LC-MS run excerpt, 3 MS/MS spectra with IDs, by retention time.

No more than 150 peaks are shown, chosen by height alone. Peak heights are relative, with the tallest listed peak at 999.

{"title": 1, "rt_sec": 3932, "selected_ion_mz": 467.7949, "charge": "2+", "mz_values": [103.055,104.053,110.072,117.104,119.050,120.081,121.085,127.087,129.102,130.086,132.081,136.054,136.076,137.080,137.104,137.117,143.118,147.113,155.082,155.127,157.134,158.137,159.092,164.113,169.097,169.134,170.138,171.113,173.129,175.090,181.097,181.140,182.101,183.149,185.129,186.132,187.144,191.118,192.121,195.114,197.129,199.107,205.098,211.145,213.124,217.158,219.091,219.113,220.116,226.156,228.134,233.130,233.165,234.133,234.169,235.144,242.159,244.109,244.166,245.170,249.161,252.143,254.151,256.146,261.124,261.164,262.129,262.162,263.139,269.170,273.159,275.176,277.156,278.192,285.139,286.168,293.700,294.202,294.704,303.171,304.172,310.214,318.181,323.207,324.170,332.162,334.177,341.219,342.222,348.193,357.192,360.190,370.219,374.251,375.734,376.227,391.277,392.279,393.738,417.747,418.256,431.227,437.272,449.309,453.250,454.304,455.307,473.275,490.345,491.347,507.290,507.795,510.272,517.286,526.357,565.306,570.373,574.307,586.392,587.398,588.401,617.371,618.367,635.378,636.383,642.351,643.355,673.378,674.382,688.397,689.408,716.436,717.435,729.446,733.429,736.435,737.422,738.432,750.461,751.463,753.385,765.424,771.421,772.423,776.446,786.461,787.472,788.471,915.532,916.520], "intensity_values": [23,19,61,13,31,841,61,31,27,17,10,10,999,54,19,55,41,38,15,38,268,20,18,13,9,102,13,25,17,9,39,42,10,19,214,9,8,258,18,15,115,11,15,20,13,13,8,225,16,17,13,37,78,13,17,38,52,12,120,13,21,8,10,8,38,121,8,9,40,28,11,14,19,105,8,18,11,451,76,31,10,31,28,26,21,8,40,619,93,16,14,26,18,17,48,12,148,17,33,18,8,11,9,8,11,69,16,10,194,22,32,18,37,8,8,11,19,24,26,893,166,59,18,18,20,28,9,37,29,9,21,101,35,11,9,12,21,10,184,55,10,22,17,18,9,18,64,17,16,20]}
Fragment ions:
136.076	imm. Y
137.080	imm. Y isotope
157.134	a2
158.137	a2 isotope
164.113	y1-NH3
169.134	int PV-CO
170.138	int PV-CO isotope
181.140	y1
183.149	int IP-CO
185.129	b2
186.132	b2 isotope
197.129	int PV
211.145	int IP
233.130	int YP-CO
234.133	int YP-CO isotope
249.161	int LY-CO
261.124	int YP
261.164	y2-NH3
262.129	int YP isotope
277.156	int LY
278.192	y2
294.202	y5^2
294.704	y5^2 isotope
310.214	int PVI
348.193	b3
360.190	int YPV
374.251	y3-NH3
375.734	y6^2
391.277	y3
392.279	y3 isotope
473.275	int LYPV
490.345	y4
491.347	y4 isotope
570.373	y5-NH3
587.398	y5
588.401	y5 isotope
733.429	y6-NH3
736.435	b7-H2O
750.461	y6
751.463	y6 isotope
Call: ALYPVIPR[Label:13C(6)], probability 0.99

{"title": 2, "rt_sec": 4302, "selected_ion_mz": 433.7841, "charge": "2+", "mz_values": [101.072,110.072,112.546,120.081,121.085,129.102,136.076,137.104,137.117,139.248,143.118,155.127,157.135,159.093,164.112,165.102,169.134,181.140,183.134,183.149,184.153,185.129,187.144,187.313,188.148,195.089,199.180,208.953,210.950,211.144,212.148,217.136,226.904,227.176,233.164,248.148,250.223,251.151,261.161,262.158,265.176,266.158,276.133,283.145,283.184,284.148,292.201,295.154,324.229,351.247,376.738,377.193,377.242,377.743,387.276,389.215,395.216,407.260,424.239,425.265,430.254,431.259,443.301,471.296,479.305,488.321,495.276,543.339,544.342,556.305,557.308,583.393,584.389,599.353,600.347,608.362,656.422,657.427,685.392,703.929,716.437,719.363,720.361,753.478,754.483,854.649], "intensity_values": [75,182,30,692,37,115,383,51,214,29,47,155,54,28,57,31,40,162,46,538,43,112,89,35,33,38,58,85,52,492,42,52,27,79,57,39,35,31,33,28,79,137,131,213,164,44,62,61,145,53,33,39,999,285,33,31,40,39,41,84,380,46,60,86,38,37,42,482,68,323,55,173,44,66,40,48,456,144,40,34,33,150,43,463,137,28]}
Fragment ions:
101.072	imm. Q
120.081	imm. F
121.085	imm. F isotope
137.117	y1-H2O
155.127	y1
183.149	a2
184.153	a2 isotope
199.180	int LI-CO
211.144	b2
212.148	b2 isotope
227.176	int LI
233.164	int IF-CO
261.161	int IF
265.176	y2-H2O
266.158	y2-NH3
276.133	int FQ
283.184	y2
324.229	b3
377.242	y6^2
377.743	y6^2 isotope
430.254	y3
431.259	y3 isotope
471.296	int PLIF
543.339	y4
544.342	y4 isotope
599.353	int PLIFQ
656.422	y5
657.427	y5 isotope
753.478	y6
754.483	y6 isotope
Call: IPLIFQK[Label:13C(6)15N(2)], probability 0.99

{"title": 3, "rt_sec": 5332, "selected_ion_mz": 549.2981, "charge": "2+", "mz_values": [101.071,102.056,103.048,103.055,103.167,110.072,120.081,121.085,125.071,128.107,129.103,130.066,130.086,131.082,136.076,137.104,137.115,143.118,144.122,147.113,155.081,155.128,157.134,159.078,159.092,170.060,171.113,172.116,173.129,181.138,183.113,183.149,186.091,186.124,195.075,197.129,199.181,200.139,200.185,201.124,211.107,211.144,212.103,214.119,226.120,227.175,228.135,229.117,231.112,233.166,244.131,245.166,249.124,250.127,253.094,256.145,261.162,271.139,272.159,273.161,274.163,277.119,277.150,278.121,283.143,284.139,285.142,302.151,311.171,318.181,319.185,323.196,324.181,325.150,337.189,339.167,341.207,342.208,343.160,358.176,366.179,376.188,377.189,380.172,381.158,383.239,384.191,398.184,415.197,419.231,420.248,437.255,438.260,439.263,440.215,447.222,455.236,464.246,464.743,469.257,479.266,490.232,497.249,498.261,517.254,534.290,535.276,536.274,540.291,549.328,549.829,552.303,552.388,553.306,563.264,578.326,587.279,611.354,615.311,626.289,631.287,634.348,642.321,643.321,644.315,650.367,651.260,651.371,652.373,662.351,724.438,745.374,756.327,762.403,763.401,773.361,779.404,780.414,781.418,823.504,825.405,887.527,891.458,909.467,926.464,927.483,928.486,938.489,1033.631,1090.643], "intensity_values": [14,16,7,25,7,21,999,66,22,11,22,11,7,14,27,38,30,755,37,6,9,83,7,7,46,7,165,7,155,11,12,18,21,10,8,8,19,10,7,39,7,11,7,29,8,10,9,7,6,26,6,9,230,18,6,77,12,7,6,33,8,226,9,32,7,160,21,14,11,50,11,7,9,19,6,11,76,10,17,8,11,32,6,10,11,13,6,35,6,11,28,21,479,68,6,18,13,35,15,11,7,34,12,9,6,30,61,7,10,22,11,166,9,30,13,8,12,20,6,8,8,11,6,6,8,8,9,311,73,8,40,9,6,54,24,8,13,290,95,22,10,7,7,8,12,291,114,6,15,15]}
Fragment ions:
102.056	imm. E
120.081	imm. F
121.085	imm. F isotope
137.115	y1-H2O
143.118	a2
144.122	a2 isotope
155.128	y1
159.092	imm. W
171.113	b2
172.116	b2 isotope
186.124	int VN-CO
201.124	int EV-CO
211.107	int EV-H2O
212.103	int NP
214.119	int VN
229.117	int EV
233.166	int LF-CO
249.124	int FE-CO
250.127	int FE-CO isotope
256.145	int PW-CO
261.162	int LF
277.119	int FE
278.121	int FE isotope
284.139	int PW
285.142	int PW isotope
311.171	int VNP
318.181	b3
319.185	b3 isotope
323.196	y2-H2O
324.181	y2-NH3
325.150	int EVN-H2O
341.207	y2
342.208	y2 isotope
343.160	int EVN
358.176	int FEV-H2O
376.188	int FEV
377.189	int FEV isotope
398.184	int NPW
419.231	a4
420.248	y3-H2O
438.260	y3
439.263	y3 isotope
440.215	int EVNP
447.222	b4
455.236	y7-H2O^2
464.246	y7^2
464.743	y7^2 isotope
490.232	int FEVN
497.249	int VNPW
534.290	y4-H2O
535.276	y4-NH3
540.291	p-H2O^2
552.303	y4
553.306	y4 isotope
634.348	y5-NH3
642.321	b6-H2O
651.371	y5
652.373	y5 isotope
762.403	y6-H2O
763.401	y6-H2O isotope
780.414	y6
781.418	y6 isotope
909.467	y7-H2O
927.483	y7
928.486	y7 isotope
Call: GLFEVNPWK[Label:13C(6)15N(2)], probability 0.99

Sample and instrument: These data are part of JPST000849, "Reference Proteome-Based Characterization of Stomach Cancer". The sample originates from Homo sapiens. Recorded for this sample: strain: SNU-1; material: cells; health: stomach cancer; fraction: fraction 7. Protease for the digest: trypsin. How were the spectra acquired? On Q Exactive, using HCD.